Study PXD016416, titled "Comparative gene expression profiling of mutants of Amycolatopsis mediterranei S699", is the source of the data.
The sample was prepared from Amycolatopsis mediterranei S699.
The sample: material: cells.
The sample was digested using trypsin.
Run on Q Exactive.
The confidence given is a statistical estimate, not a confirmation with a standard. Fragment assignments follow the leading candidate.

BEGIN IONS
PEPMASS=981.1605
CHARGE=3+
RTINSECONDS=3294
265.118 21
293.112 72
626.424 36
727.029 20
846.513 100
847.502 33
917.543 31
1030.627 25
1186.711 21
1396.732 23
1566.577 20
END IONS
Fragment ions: y6 at 626.424, y8 at 846.513, y9 at 917.543, y10 at 1030.627, y12 at 1186.711, b2 at 293.112, a2 at 265.118
Candidate: EYIPSVDAGAQDAM(+15.99)QYGVLAGYPLVGLK
Match probability: 0.60
Precursor neutral mass: 2940.460 Da